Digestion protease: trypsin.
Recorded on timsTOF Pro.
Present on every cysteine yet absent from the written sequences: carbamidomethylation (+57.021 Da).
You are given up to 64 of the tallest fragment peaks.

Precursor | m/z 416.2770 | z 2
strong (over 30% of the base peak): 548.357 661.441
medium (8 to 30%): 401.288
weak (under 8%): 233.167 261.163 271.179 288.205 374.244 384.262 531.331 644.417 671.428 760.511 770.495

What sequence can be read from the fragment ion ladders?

The uncharged mass of the precursor at m/z 416.2770 (2+) is 830.539 Da.

y ions read from the C-terminal end; the starting point is water plus a proton (19.018):
y2 288.205: +269.187 = a gap that may be L/I + R (this step gives no order)
y3 401.288: +113.083 = L/I
y4 548.357: +147.069 = F
y5 661.441: +113.084 = L/I
y6 760.511: +99.070 = V
Intact peptide (MH+) less the final y ion: 71.04 = A

That gives AVLFL[gap 269.187]; these steps do not settle the rest. L = Leu or Ile.

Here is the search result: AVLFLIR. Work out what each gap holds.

269.187: IR, 269.185 by calculation
Total: 830.538 Da calculated, 830.539 Da from the precursor.

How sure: very high
Peak assignments: 233.167 [int LF-CO]; 261.163 [int LF]; 271.179 [y2-NH3+]; 288.205 [y2+]; 374.244 [int LFL]; 384.262 [y3-NH3+]; 401.288 [y3+]; 531.331 [y4-NH3+]; 548.357 [y4+]; 644.417 [y5-NH3+]; 661.441 [y5+]; 760.511 [y6+]